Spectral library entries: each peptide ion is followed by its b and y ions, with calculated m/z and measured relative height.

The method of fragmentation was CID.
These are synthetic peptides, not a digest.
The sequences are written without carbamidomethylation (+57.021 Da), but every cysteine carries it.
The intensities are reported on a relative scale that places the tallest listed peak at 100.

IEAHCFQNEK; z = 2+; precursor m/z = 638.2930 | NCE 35
243.134: 10 b2
276.155: 2 y2
314.171: 3 b3
390.198: 13 y3
451.230: 16 b4
481.711: 57 y7++
500.719: 8 b8++
517.230: 100 y8++
518.257: 56 y4
565.240: 5 b9++
581.751: 29 y9++
611.261: 16 b5
665.325: 26 y5
758.329: 12 b6
825.356: 68 y6
886.388: 18 b7
962.415: 20 y7
1000.431: 11 b8
1033.452: 29 y8
1129.473: 20 b9
1162.495: 1 y9

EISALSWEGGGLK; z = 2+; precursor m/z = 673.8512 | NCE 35
243.134: 4 b2
260.197: 2 y2
317.218: 3 y3
330.166: 2 b3
373.695: 1 y7++
374.240: 4 y4
401.203: 8 b4
417.211: 1 y8++
431.261: 23 y5
473.753: 2 y9++
509.272: 2 y10++
514.287: 14 b5
552.788: 15 y11++
560.304: 25 y6
601.319: 8 b6
609.330: 5 y12++
746.383: 35 y7
787.398: 4 b7
833.415: 100 y8
916.441: 6 b8
946.499: 29 y9
973.463: 2 b9
1017.536: 9 y10
1030.484: 2 b10
1087.505: 4 b11
1104.568: 28 y11
1200.589: 7 b12
1217.652: 2 y12

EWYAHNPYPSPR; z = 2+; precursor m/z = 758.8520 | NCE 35
272.172: 2 y2
316.129: 4 b2
359.204: 1 y3
456.257: 25 y4
479.193: 4 b3
484.241: 15 y8++
519.759: 7 y9++
531.227: 5 b8++
550.230: 2 b4
601.291: 20 y10++
619.320: 7 y5
623.270: 2 b10++
671.796: 2 b11++
687.289: 35 b5
694.331: 19 y11++
716.373: 100 y6
801.331: 33 b6
830.416: 48 y7
898.384: 2 b7
967.474: 28 y8
1038.512: 11 y9
1061.448: 9 b8
1158.500: 2 b9
1201.575: 6 y10
1245.532: 2 b10